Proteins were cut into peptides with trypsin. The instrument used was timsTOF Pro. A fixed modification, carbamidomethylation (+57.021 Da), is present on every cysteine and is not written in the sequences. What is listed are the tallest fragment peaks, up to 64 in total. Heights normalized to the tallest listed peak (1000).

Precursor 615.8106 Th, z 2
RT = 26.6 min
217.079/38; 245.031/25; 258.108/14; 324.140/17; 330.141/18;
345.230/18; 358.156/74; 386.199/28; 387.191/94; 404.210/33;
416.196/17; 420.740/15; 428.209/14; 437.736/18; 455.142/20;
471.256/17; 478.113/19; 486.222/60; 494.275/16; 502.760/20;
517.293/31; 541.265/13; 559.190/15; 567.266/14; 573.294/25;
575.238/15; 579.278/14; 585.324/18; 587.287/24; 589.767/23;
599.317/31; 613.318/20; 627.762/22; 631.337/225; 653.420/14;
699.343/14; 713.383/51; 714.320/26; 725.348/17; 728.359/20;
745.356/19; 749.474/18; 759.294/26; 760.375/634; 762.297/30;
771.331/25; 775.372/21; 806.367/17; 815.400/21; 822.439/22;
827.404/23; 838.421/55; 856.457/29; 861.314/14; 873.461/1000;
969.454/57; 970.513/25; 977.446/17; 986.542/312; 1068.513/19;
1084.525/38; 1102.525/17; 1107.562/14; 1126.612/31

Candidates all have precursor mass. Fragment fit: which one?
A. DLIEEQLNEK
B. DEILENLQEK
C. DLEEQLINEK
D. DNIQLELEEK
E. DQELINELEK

B, peptide DEILENLQEK. A count of matched b and y ions gives 4 for A, 9 for B, 4 for C, 1 for D and 3 for E.

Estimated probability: 0.99
Peak assignments: 873.461 (y(7)), 760.375 (y(6)), 986.542 (y(8)), 631.337 (y(5)), 387.191 (y(3)-NH3), 358.156 (b(3)), 217.079 (a(2)), 404.210 (y(3)), 517.293 (y(4)), 386.199 (y(3)-H2O), 714.320 (b(6)), 827.404 (b(7)), 613.318 (y(5)-H2O), 258.108 (int QE)